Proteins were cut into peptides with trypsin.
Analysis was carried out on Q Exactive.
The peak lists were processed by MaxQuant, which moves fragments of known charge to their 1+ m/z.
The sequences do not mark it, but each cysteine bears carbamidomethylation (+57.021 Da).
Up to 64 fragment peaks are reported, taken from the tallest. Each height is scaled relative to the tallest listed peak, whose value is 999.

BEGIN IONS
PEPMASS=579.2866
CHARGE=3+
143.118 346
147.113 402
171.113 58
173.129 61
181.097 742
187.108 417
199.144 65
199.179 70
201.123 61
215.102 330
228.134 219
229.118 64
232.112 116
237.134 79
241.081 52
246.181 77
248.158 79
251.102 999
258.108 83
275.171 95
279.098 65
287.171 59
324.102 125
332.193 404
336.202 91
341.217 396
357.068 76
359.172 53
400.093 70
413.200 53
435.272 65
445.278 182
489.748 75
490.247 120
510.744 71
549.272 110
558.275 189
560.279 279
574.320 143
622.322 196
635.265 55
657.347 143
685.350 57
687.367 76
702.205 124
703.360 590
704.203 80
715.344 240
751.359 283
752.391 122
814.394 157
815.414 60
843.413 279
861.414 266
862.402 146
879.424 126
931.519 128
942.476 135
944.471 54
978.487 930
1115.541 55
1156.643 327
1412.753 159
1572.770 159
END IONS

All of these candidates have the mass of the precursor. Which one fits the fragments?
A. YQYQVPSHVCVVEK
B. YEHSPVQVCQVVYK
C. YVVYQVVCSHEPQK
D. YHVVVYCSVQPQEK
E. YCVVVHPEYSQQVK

E

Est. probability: 99%
Assigned peaks:
m/z 147.11: y1
m/z 246.18: y2
m/z 752.39: y6
m/z 978.49: y8
m/z 489.75: y8++
m/z 1115.54: y9
m/z 558.28: y9++
m/z 657.35: y11++
m/z 1412.75: y12
m/z 1572.77: y13
m/z 324.10: b2
m/z 549.27: y9-H2O++
m/z 336.20: int(VVH)
m/z 359.17: int(CVV)
m/z 435.27: int(VVVH)